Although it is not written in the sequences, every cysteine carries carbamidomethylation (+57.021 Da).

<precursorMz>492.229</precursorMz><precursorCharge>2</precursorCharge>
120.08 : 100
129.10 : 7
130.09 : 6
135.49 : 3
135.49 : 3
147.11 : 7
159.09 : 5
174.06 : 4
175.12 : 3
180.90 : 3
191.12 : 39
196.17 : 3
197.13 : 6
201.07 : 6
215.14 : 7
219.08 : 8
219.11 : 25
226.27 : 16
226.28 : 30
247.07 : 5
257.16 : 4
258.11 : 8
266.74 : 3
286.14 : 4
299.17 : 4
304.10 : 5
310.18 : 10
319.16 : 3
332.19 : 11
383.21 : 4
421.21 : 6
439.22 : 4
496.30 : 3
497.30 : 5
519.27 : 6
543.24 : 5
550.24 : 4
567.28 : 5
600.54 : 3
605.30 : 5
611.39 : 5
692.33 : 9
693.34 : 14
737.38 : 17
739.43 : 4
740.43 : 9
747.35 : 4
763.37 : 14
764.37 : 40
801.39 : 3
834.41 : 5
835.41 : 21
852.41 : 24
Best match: MDGLQEYK - secure
Chemical formula: C42H66N10O15S | Calculated mass: 982.4430 Da | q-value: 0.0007 | Source protein: DNA-directed RNA polymerase subunit (rpoC1, A0A218N8D6) | Protein positions: 590-597 | Taxon: Chlamydomonas reinhardtii | Order taken from the database: none
Peak annotations:
129.10,y1-18
130.09,y1-17
147.11,y1
219.08,a2
247.07,b2
304.10,b3
310.18,y2
421.21,y3-18
439.22,y3
550.24,y4-17
567.28,y4
737.38,y6
852.41,y7

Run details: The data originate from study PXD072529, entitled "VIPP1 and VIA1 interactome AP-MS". Organisms in this study: Synechocystis sp. PCC 6803 and Chlamydomonas reinhardtii. Sample details: extract: co-immunoprecipitation eluate, in-gel trypsin digest. Protease: trypsin. Fragmentation was done with HCD.